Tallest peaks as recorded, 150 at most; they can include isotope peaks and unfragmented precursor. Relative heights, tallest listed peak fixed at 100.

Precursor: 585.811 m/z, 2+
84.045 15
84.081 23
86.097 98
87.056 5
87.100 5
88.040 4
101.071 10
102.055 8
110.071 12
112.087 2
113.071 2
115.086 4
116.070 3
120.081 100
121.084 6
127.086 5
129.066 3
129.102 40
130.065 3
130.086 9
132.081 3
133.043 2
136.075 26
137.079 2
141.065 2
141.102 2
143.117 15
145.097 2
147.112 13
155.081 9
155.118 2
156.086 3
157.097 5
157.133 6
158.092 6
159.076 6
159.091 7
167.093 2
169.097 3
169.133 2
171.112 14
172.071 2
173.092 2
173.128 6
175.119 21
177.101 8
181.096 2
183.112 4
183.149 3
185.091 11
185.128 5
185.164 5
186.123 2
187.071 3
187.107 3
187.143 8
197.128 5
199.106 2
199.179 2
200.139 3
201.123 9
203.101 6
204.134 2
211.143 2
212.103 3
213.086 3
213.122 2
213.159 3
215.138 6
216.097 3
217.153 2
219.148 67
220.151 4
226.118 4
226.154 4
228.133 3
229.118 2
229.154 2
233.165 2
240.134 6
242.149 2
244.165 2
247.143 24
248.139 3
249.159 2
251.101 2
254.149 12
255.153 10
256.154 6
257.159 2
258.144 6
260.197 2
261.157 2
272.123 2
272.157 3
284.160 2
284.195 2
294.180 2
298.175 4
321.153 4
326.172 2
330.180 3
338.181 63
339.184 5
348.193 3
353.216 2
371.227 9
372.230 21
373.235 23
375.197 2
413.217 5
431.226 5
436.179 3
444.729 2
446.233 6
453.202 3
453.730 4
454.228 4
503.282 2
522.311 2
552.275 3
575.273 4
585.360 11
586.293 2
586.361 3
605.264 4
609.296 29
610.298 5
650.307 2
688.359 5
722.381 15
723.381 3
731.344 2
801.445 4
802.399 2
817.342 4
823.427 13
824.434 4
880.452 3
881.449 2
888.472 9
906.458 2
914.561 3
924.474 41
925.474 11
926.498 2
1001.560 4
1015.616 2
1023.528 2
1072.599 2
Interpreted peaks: 175.12 (y1), 338.18 (y2), 453.20 (y3), 552.28 (y4), 609.30 (y5), 722.38 (y6), 823.43 (y7), 924.47 (y8), 247.14 (b2), 348.19 (b3), 158.09 (y1-NH3), 321.15 (y2-NH3), 436.18 (y3-NH3), 906.46 (y8-H2O), 330.18 (b3-H2O), 431.23 (b4-H2O), 219.15 (a2), 129.10 (GV-CO internal), 143.12 (IG-CO internal), 157.10 (GV internal), 171.11 (IG internal), 173.13 (VT-CO internal), 183.11 (VT-H2O internal), 185.09 (TT-H2O internal), 187.14 (TI-CO internal), 197.13 (TI-H2O internal), 201.12 (VT internal), 203.10 (TT internal), 215.14 (TI internal), 254.15 (TIG-H2O internal), 272.12 (GVD internal), 272.16 (TIG internal), 371.23 (TIGV internal), 86.10 (immonium L/I), 88.04 (immonium D), 112.09 (immonium R-NH3), 120.08 (immonium F), 136.08 (immonium Y), 87.10 (immonium L/I iso1), 121.08 (immonium F iso1), 137.08 (immonium Y iso1), 220.15 (a2 iso1), 339.18 (y2 iso1), 610.30 (y5 iso1), 723.38 (y6 iso1), 824.43 (y7 iso1), 925.47 (y8 iso1)
Best hit: FVTTIGVDYR
Confidence: 99%
Monoisotopic mass: 1169.6081 Da | Explained intensity: 62% | Backbone bonds with an ion: 8 of 9 | Order not fixed by the main ion series: F1-V2

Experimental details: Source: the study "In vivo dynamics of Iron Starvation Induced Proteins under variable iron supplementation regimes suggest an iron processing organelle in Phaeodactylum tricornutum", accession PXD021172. The origin of the sample is Phaeodactylum tricornutum. Sample details: material: cells. Protein digestion was performed with trypsin. The instrument was Q Exactive Plus.